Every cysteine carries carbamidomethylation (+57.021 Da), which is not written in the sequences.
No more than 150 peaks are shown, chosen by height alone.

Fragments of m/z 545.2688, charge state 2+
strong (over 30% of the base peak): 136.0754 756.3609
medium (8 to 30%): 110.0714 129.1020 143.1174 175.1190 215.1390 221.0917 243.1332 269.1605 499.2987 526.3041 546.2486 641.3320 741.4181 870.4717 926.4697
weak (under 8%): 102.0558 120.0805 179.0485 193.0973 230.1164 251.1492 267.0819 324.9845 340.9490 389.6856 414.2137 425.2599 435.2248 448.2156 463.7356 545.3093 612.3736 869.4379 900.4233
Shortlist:
* YGLDDTHLR - 99%
Modifications: none; Formula: C47H72N14O16; Calculated monoisotopic mass: 1088.5251 Da; Explained intensity: 57%
Identified fragments:
136.0754	Y immonium
756.3609	y6
110.0714	H immonium
926.4697	y8
175.1190	y1
641.3320	y5
221.0917	b2
526.3041	y4
251.1492	HL internal
463.7356	y8(2+)
193.0973	a2
869.4379	y7
425.2599	y3
435.2248	y7(2+)

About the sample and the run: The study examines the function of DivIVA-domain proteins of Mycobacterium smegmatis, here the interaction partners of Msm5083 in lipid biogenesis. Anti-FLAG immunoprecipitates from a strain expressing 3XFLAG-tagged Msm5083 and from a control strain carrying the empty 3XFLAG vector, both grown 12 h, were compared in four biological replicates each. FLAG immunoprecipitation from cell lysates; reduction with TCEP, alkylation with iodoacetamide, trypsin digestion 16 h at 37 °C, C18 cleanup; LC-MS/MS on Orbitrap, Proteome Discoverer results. Sample details: organism: Mycobacterium smegmatis; material: cell lysate immunoprecipitate; treatment: anti-FLAG pull-down; time: 12 h growth. Protease used: trypsin. Instrument used: orbitrap. Fragmentation used: HCD.